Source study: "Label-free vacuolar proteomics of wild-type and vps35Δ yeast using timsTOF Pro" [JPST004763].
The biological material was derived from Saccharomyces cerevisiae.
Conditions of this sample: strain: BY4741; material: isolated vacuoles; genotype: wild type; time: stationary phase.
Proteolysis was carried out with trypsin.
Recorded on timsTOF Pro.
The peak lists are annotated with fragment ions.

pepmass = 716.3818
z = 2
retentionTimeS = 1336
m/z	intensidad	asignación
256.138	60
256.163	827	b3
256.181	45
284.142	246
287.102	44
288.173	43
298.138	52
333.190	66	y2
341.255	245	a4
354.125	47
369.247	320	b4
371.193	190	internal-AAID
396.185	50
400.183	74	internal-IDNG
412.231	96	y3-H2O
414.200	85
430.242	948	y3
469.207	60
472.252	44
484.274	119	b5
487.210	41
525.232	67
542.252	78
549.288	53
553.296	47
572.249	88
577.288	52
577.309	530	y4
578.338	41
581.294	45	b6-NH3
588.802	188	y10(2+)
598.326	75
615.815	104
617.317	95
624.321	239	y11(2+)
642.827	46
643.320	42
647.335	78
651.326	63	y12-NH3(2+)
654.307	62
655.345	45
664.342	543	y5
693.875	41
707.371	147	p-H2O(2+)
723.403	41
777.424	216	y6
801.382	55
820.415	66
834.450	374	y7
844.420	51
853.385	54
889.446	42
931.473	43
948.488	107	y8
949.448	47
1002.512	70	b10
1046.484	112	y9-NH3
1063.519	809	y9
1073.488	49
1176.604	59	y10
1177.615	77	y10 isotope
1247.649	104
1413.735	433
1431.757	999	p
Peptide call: LAAIDNGLSFPWK (very high)
Modified residues: none
Formula: C68H102N16O18
Calculated mass: 1430.7558 Da
Precursor error: -4.7 ppm
Share of listed intensity explained: 73%
Bonds covered: 10 of 12
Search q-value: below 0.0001
Species: Saccharomyces cerevisiae
Neutral mass: 1430.749 Da
Residues the ladder does not order: L1-A2, W12-K13